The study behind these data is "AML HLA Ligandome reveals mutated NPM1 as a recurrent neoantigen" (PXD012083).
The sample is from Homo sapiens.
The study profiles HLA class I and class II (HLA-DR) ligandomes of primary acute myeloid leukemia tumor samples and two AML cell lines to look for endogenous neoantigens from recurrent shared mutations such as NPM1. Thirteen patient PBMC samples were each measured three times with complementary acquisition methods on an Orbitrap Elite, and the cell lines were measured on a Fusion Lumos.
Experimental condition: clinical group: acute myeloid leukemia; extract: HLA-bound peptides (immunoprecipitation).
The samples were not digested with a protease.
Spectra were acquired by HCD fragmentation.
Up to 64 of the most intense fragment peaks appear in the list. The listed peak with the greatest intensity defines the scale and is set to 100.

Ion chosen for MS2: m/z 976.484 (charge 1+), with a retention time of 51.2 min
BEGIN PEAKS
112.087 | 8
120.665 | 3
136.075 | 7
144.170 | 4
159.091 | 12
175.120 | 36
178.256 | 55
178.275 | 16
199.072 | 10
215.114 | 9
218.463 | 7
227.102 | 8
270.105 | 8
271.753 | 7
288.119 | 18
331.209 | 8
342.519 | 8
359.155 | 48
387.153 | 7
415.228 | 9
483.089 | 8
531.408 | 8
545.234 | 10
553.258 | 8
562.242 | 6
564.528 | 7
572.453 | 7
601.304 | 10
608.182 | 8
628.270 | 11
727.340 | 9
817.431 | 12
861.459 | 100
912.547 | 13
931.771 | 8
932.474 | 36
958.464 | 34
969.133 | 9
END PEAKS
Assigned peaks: y8 861.459; b4 359.155; y1 175.120; p-H2O 958.464; b3 288.119; imm(W) 159.091; b6-H2O 628.270; b5 545.234; y5-NH3 601.304; y4-NH3 415.228; b7-H2O 727.340; y3 331.209; imm(R-NH3) 112.087
Peptide candidates:
#1 DTAAWTVGR - 0.99
Molecular formula: C42H65N13O14
Calculated monoisotopic mass: 975.4774 Da
Share of listed intensity explained: 53%
Bonds covered: 6 of 8
Protein match: Importin subunit beta-1 (KPNB1, Q14974)
Protein's organism: Homo sapiens
Neutral mass: 975.477 Da